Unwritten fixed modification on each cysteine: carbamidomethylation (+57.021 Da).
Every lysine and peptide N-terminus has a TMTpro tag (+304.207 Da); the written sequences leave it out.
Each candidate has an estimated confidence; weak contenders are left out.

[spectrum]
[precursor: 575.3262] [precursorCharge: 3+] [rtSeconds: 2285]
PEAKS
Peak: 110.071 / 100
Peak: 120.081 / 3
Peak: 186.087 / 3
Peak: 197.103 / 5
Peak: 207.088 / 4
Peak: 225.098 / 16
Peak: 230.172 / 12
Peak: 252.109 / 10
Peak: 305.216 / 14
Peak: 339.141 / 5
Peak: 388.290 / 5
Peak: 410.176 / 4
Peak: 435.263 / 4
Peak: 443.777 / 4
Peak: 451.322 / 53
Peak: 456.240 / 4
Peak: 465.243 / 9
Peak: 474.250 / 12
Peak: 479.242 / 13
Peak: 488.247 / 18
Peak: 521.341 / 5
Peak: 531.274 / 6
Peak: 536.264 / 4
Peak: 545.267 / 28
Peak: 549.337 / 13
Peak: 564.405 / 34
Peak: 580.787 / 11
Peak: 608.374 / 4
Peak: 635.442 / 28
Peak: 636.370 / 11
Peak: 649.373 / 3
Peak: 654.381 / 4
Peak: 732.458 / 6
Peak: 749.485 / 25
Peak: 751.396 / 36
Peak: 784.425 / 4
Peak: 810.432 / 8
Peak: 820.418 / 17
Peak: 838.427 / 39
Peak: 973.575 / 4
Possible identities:
1. PFSN[Deamidated]SHNALK (very strong)
Chemical formula: C65[13C]14H124N16[15N]4O22
Explained intensity: 90%
Cleavages seen: 8 of 9
From protein: Creatine kinase B-type (CKB, P12277)
Position in protein: 2-11
Taxon: Homo sapiens
Order not shown by the fragments: P1-F2
Peaks accounted for: 451.32 = y1 | 564.41 = y2 | 635.44 = y3 | 749.49 = y4 | 443.78 = y5^2+ | 973.58 = y6 | 549.34 = b2 | 636.37 = b3 | 751.40 = b4 | 838.43 = b5 | 488.25 = b6^2+ | 545.27 = b7^2+ | 580.79 = b8^2+ | 732.46 = y4-NH3 | 435.26 = y5-NH3^2+ | 820.42 = b5-H2O | 479.24 = b6-H2O^2+ | 536.26 = b7-H2O^2+ | 521.34 = a2 | 608.37 = a3 | 810.43 = a5 | 186.09 = internal-NA | 197.10 = internal-SH-CO | 207.09 = internal-SH-H2O | 225.10 = internal-SH | 252.11 = internal-HN | 339.14 = internal-SHN | 410.18 = internal-SHNA | 110.07 = immonium H | 120.08 = immonium F | 305.22 = whole tag

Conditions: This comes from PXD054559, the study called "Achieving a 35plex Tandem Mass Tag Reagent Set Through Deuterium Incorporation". Source species: Homo sapiens. The sample: material: cells. Cleavage enzyme: trypsin. Fragmentation by HCD.